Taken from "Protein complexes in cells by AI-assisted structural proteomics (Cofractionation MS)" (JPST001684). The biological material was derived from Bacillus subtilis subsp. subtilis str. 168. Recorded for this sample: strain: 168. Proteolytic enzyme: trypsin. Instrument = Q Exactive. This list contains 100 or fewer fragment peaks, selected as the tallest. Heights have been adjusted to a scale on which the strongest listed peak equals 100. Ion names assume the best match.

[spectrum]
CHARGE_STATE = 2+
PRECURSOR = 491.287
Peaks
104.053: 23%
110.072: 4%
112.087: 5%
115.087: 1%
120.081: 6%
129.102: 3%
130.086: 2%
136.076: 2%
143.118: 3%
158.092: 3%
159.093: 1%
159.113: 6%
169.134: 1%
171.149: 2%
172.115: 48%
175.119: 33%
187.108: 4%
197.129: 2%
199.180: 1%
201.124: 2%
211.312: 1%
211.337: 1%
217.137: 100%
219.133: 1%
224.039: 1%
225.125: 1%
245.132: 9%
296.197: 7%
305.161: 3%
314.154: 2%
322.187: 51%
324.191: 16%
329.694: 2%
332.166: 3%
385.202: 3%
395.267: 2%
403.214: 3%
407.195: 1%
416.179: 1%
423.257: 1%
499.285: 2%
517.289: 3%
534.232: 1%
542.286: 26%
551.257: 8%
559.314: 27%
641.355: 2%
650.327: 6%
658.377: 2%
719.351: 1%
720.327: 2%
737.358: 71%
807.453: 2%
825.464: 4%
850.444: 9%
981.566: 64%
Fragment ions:
175.12 → y1
559.31 → y4
658.38 → y5
329.69 → y5 2+
225.13 → b2
324.19 → b3
423.26 → b4
807.45 → b7
158.09 → y1-NH3
542.29 → y4-NH3
641.36 → y5-NH3
197.13 → a2
296.20 → a3
395.27 → a4
981.57 → p
385.20 → PMR internal
104.05 → imm. M
112.09 → imm. R-NH3
Possible identities:
#1 (pyro)-QLVVPMRR	0.95
PTMs: cyclisation to pyroglutamate on the N-terminus
Explained intensity: 37%
Neutral mass: 980.559 Da